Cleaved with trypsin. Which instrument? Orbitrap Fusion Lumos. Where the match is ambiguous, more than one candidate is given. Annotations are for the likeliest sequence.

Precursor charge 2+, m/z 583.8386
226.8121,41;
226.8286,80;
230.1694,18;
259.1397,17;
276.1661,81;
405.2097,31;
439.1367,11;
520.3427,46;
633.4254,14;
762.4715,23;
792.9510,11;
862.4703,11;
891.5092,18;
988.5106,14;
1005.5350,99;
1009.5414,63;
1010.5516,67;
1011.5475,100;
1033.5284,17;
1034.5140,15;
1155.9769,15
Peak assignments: 276.1661 -> y2 | 405.2097 -> y3 | 520.3427 -> b2 | 633.4254 -> b3 | 762.4715 -> b4 | 891.5092 -> b5 | 259.1397 -> y2-NH3
Best hit: SK(tmtpro)IEETR (95%)
PTMs: a TMTpro tag on K2 | Chemical formula: C43[13C]7H88N12[15N]2O17 | Theoretical neutral mass: 1165.6627 Da | Matched intensity: 29% | Bonds covered: 4 of 6 | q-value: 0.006 | Measured neutral mass: 1165.663 Da